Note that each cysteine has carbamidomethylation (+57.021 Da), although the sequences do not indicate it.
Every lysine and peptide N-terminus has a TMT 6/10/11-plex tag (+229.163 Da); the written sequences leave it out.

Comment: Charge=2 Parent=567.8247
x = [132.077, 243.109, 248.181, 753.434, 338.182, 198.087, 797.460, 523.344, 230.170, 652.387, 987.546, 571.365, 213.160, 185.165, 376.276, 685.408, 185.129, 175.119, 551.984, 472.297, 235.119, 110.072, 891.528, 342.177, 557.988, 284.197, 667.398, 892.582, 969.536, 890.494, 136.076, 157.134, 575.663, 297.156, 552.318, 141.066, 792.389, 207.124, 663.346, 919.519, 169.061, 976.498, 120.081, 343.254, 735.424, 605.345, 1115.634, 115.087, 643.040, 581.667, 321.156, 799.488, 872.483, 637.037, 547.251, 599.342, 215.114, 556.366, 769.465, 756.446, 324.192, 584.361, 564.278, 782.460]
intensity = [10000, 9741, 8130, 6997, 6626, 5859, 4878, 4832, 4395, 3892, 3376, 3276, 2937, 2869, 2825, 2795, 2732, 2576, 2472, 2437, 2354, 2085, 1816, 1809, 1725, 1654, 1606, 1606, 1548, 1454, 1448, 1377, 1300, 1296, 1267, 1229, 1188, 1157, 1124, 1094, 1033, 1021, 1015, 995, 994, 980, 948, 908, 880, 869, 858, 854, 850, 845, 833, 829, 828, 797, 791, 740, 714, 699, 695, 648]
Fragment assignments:
175.12 → y_1 +R
338.18 → y_2 +Y
564.28 → y_4 +PE
663.35 → y_5 +V
792.39 → y_6 +E
343.25 → b_1 +I
472.30 → b_2 +E
571.37 → b_3 +V
797.46 → b_5 +PE
321.16 → y_2-NH3
547.25 → y_4-NH3
769.47 → a_5
136.08 → imm. Y
230.17 → tag ion
Rank 1: IEVPEYR 0.90
Formula: C49[13C]4H84N11[15N]O15
Precursor mass error: +5.7 ppm
Matched intensity: 22%
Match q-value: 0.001
Order taken from the database: P4-E5

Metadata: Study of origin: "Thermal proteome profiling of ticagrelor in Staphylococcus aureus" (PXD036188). The analysed material came from Staphylococcus aureus. The protease used was trypsin. The instrument in this experiment was Q Exactive.